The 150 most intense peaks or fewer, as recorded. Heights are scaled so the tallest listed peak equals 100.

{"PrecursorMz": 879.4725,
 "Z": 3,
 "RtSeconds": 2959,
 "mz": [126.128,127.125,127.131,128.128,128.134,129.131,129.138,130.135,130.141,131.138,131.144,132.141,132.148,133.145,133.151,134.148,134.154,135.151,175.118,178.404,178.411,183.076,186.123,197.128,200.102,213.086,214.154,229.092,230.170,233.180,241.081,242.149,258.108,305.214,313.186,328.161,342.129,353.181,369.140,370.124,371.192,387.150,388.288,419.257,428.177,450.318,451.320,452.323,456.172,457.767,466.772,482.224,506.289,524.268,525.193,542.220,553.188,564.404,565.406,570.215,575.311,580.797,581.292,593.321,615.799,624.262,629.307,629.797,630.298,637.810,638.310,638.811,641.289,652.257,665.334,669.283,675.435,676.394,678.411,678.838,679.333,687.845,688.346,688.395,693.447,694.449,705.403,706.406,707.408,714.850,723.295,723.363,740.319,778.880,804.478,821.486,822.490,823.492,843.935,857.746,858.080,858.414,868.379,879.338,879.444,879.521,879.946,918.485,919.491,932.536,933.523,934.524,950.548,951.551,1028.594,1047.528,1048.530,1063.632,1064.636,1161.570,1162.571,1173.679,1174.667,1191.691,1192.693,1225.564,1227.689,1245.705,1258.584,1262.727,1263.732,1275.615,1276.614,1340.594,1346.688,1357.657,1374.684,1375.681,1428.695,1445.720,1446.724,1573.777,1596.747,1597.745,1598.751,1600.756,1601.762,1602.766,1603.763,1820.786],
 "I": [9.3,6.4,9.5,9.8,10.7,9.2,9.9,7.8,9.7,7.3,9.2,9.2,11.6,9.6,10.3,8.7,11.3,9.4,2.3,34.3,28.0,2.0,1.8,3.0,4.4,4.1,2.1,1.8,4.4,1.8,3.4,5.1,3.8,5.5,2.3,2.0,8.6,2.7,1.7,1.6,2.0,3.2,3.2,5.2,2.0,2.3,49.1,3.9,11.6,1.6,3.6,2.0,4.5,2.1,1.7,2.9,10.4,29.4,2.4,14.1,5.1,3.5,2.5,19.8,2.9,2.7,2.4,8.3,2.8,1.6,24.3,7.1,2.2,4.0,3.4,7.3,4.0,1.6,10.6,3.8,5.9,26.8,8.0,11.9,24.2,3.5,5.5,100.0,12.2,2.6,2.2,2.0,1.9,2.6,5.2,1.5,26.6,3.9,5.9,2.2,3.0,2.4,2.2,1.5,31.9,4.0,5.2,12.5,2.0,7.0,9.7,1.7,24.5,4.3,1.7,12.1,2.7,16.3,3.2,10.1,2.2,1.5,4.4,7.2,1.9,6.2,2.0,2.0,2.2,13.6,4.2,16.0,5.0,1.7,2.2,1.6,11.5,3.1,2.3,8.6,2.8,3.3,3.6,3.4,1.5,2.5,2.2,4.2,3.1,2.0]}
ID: [TMTpro]-NSSLPDENNVAQLQEELK[TMTpro]
Confidence: confident, 99%
Chemical formula: C100[13C]14H188N26[15N]4O40
Calculated mass: 2635.3950 Da
Matched intensity: 70%
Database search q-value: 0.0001
From protein: EVI5-like protein (EVI5L, Q96CN4)
Neutral mass: 2635.396 Da
Order taken from the database: P5-D6
Assigned peaks: 451.320 [y1], 564.404 [y2], 693.447 [y3], 822.490 [y4], 950.548 [y5], 1063.632 [y6], 1191.691 [y7], 1262.727 [y8], 419.257 [b1], 506.289 [b2], 593.321 [b3], 706.406 [b4], 918.485 [b6], 1047.528 [b7], 1161.570 [b8], 1275.615 [b9], 1374.684 [b10], 1445.720 [b11], 1573.777 [b12], 675.435 [y3-H2O], 804.478 [y4-H2O], 932.536 [y5-H2O], 933.523 [y5-NH3], 466.772 [y5-H2O++], 1173.679 [y7-H2O], 1174.667 [y7-NH3], 1245.705 [y8-NH3], 575.311 [b3-H2O], 688.395 [b4-H2O], 1258.584 [b9-NH3], 1357.657 [b10-NH3], 1428.695 [b11-NH3], 678.411 [a4], 1346.688 [a10], 200.102 [int. AQ], 213.086 [int. PD], 214.154 [int. QL-CO], 229.092 [int. NN], 242.149 [int. QL], 258.108 [int. QE], 313.186 [int. AQL], 328.161 [int. NNV], 342.129 [int. PDE], 353.181 [int. LQE-H2O], 369.140 [int. QEE-H2O], 371.192 [int. LQE], 387.150 [int. QEE], 456.172 [int. PDEN], 570.215 [int. PDENN], 669.283 [int. PDENNV], 305.214 [intact tag], 126.128 [tag reporter], 127.125 [tag reporter], 127.131 [tag reporter], 128.128 [tag reporter], 128.134 [tag reporter], 129.131 [tag reporter], 129.138 [tag reporter], 130.135 [tag reporter], 130.141 [tag reporter], 131.138 [tag reporter], 131.144 [tag reporter], 132.141 [tag reporter], 132.148 [tag reporter], 133.145 [tag reporter], 133.151 [tag reporter], 134.148 [tag reporter], 134.154 [tag reporter], 135.151 [tag reporter], 452.323 [y1 13C], 565.406 [y2 13C], 694.449 [y3 13C], 707.408 [b4 13C], 823.492 [y4 13C], 919.491 [b6 13C], 934.524 [y5-NH3 13C], 951.551 [y5 13C], 1048.530 [b7 13C], 1064.636 [y6 13C], 1162.571 [b8 13C], 1192.693 [y7 13C], 1263.732 [y8 13C], 1276.614 [b9 13C], 1375.681 [b10 13C], 1446.724 [b11 13C]

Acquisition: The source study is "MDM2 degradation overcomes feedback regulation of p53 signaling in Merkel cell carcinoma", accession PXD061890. Species: Homo sapiens. Proteins were proteolysed with trypsin. The instrument in this experiment was Orbitrap Fusion Lumos; ions were fragmented by HCD.